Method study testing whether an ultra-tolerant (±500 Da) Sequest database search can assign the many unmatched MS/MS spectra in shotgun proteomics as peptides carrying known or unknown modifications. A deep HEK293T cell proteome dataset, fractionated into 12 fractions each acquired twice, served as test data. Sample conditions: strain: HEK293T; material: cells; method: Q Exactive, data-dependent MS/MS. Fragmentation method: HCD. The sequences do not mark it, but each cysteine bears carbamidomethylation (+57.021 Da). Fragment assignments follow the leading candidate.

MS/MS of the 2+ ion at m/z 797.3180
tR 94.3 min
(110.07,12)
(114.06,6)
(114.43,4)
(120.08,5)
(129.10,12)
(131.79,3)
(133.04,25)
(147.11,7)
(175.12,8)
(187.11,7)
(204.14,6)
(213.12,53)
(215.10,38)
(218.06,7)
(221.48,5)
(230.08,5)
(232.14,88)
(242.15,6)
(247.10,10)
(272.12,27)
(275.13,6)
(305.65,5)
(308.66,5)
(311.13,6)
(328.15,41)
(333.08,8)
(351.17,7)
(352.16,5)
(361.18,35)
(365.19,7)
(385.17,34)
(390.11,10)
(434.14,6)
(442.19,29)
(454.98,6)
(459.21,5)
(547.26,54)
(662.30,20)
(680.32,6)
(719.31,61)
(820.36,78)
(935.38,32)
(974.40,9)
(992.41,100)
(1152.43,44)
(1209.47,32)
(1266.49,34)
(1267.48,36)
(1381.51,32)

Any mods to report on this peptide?
Yes. Modification list: acetylation on the N-terminus.

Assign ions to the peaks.
y1 +R (175.12); y2 +G (232.14); y3 +E (361.18); y4 +W (547.26); y5 +D (662.30); y6 +G (719.31); y7 +T (820.36); y8 +D (935.38); y9 +G (992.41); y10 +C (1152.43); y11 +G (1209.47); y12 +G (1266.49); y13 +D (1381.51); b1 +(+42.01)-A (114.06); b2 +V (213.12); b3 +D (328.15); b4 +G (385.17); b5 +G (442.19); y9-H2O (974.40); internal-VD-CO (187.11); internal-VD (215.10); internal-GC (218.06); internal-DGG (230.08); internal-VDG (272.12); internal-DGGC (390.11); internal-CGDT (434.14); C(cam) immonium (133.04)

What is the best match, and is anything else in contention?
(+42.01)-AVDGGCGDTGDWEGR
ID confidence: 99%

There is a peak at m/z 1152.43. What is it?
The peak at m/z 1152.43 comes from y10, that is, the last 10 residues (CGDTGDWEGR), charge 1+.

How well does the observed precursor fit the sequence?
Theoretical m/z = 797.3154, thus error = +3.3 ppm.

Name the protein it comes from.
NEDD8-activating enzyme E1 catalytic subunit (UBA3, Q8TBC4), residues 23 to 37.